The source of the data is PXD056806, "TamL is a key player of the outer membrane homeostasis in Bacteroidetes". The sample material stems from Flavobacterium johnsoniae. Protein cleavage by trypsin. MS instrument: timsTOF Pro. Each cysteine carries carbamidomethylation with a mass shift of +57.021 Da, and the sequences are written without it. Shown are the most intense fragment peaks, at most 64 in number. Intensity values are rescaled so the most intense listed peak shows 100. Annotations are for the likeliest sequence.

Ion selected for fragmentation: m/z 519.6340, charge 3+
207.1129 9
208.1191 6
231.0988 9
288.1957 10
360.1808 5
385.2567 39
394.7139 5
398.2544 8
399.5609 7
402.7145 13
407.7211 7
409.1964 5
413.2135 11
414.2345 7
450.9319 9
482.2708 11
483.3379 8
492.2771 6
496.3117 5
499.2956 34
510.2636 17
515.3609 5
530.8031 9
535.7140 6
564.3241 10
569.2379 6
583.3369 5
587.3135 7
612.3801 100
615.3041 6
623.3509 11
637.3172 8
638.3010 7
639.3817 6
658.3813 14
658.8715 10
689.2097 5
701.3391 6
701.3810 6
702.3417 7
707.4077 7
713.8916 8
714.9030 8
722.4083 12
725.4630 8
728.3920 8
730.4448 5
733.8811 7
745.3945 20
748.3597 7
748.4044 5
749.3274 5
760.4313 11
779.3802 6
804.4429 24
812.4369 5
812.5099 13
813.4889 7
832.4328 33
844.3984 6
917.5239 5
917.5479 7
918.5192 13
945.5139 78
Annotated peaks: y3 at 385.2567, b3 at 398.2544, b7-18(2+) at 407.7211, y4-17 at 482.2708, y4 at 499.2956, b5-18 at 564.3241, y5 at 612.3801, y11(2+) at 658.3813, y12-17(2+) at 713.8916, y12(2+) at 722.4083, y6 at 725.4630, b6 at 745.3945, a7 at 804.4429, y7 at 812.5099, b7 at 832.4328, a8 at 917.5239, b8 at 945.5139
Best candidate: IQRPSYSLLNPLR (confident)
Chemical formula: C70H117N21O19
Calculated mass: 1555.8835 Da
Source protein: TonB-dependent receptor (Fjoh_2098, A5FI41)
Precursor neutral mass: 1555.880 Da
Order not shown by the fragments: P4-Y6, P11-R13